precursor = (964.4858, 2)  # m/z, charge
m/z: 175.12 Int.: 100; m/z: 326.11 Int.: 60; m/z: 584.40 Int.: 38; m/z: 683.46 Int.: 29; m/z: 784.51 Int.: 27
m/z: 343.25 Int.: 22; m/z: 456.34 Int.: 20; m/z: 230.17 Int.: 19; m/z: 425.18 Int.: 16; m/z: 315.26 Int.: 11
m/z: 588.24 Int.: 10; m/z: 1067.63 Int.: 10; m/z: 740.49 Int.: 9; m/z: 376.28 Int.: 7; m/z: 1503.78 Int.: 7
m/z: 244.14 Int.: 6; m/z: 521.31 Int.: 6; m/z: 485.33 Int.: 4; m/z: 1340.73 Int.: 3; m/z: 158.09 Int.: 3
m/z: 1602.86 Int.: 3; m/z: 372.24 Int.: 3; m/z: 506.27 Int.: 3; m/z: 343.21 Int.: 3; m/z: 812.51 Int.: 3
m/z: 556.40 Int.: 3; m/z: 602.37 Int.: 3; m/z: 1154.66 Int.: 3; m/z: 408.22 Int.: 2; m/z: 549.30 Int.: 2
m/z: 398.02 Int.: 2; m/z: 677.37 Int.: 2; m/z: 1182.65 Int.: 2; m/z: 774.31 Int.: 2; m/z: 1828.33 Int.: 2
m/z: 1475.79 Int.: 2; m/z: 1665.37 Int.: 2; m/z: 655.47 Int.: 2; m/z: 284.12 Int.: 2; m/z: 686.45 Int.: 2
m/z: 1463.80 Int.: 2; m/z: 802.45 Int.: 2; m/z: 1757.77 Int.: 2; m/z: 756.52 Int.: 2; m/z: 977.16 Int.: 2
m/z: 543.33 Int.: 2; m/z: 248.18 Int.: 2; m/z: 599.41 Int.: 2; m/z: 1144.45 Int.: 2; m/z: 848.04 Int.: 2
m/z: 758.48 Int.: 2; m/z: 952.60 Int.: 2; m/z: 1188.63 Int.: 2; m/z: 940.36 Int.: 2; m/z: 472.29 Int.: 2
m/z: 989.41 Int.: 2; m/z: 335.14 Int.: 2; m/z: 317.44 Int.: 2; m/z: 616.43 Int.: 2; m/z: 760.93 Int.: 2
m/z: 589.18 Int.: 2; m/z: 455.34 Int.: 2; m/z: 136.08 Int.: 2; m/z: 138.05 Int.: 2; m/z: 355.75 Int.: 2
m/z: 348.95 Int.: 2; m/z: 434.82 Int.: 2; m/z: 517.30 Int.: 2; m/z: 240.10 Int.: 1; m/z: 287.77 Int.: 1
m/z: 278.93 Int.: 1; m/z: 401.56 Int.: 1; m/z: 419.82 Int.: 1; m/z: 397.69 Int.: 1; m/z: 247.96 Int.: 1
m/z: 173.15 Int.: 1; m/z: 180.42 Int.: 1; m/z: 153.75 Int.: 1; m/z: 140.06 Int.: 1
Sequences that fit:
* [+229.1629]-LLQVTPADSGEYVC[+47.9847]R (confidence 90%)
Error: +0.6 ppm
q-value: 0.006
Protein match: Basement membrane-specific heparan sulfate proteoglycan core protein (HSPG2, P98160)
Position in protein: 2490-2504
Organism: Homo sapiens
Observed mass: 1926.957 Da
Residues whose order the peaks leave open: P6-A7, G10-E11
Fragment matches:
136.08,immonium Y
158.09,y1-NH3
175.12,y1
230.17,tag ion
284.12,int PAD
315.26,a1
326.11,y2
343.25,b1
425.18,y3
456.34,b2
556.40,a3
584.40,b3
588.24,y4
655.47,a4
683.46,b4
756.52,a5
774.31,y6
784.51,b5
952.60,b7
1067.63,b8
1144.45,y10
1154.66,b9
1340.73,b11
1475.79,a12
1503.78,b12
1602.86,b13

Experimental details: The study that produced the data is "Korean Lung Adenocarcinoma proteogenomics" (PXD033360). This sample is of Homo sapiens origin. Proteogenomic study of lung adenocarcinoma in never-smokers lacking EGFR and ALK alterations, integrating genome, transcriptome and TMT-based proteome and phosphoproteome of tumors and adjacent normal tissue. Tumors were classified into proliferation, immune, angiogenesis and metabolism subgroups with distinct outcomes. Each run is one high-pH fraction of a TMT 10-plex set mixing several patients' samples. Sample details: material: lung tissue; clinical group: never-smoker lung adenocarcinoma without EGFR or ALK alteration; extract: tryptic peptides, high-pH reversed-phase fraction, global proteome; fraction: 12. The digestion used trypsin. Instrument: Q Exactive (fragmentation by HCD).